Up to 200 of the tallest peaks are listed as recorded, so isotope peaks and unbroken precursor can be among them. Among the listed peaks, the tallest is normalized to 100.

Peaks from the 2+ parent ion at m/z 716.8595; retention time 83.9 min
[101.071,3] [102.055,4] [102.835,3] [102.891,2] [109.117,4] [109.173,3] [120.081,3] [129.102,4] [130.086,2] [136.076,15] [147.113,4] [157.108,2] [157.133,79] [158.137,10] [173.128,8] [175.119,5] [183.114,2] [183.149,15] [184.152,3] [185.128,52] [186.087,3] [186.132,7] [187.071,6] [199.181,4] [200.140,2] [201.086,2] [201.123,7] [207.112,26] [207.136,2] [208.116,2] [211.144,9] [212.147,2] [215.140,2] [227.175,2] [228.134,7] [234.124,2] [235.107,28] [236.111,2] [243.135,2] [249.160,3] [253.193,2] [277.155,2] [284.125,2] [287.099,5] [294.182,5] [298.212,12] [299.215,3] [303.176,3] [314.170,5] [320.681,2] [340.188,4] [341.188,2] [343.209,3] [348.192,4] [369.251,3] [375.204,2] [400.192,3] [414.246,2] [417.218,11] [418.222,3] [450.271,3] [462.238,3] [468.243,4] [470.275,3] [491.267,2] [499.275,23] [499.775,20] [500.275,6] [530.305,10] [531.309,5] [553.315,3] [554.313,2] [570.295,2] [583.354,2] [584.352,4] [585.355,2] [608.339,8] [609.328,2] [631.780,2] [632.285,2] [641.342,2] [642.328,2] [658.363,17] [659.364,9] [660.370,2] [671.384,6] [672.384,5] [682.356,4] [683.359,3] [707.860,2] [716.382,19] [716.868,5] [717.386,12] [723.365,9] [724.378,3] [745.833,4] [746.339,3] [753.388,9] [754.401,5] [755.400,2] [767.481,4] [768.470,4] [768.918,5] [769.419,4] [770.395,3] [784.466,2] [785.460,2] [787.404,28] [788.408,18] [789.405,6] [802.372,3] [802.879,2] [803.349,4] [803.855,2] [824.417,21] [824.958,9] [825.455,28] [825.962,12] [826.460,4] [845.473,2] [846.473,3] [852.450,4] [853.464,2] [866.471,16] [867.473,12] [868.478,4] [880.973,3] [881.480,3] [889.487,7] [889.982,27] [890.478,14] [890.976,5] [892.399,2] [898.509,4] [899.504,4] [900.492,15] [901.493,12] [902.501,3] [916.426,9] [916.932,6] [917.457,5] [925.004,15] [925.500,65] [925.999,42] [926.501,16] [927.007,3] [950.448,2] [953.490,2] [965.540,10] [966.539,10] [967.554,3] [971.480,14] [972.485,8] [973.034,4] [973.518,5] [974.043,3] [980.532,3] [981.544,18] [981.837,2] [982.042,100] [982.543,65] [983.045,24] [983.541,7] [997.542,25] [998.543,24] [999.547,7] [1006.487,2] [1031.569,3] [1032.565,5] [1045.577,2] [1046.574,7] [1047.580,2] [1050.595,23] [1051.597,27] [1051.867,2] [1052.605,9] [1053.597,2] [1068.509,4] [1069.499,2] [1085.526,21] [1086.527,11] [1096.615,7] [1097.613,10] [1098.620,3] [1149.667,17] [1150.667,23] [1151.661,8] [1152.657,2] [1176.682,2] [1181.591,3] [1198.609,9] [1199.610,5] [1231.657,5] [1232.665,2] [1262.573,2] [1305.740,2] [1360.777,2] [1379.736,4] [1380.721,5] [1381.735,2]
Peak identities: y1 +K = 147.11; y2 +F = 294.18; y4 +GV = 450.27; y6 +GT = 608.34; y7 +D = 723.37; y8 +T = 824.42; y9 +F = 971.48; y10 +N = 1085.53; y11 +L = 1198.61; b2 +AY = 235.11; b3 +L = 348.19; b4 +N = 462.24; y1-H2O = 129.10; y1-NH3 = 130.09; y2-NH3 = 277.16; y10-NH3 = 1068.51; y11-NH3 = 1181.59; a2 = 207.11; prec-H2O^2 = 707.86; Imm-F = 120.08; Imm-Y = 136.08; a2 M+1 = 208.12; b2 M+1 = 236.11; y9 M+1 = 972.49; y10 M+1 = 1086.53; y11 M+1 = 1199.61
Best match: AYLNFTDGTGVFK (confidence 0.99)
PTMs: none; Calculated mass: 1431.7034 Da; Share of listed intensity explained: 13%; Cleavages seen: 9 of 12
Probably mixed in: AILAEIRPADVPLEQLNQR (3+, m/z 716.07): y1 = 175.12; b2 = 185.13; b3 = 298.21; y2 = 303.18; b4 = 369.25; y3 = 417.22; y4 = 530.31; y5 = 658.36; b7 = 767.48; y6 = 787.40; y7 = 900.49; y8 = 997.54; b10 = 1050.60; y9 = 1096.62; b11 = 1149.67; y12 = 1379.74

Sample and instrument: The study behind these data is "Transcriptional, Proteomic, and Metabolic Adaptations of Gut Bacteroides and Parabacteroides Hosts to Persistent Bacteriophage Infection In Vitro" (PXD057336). Protease for the digest: trypsin. Instrument: Orbitrap Exploris 480; fragmentation: HCD.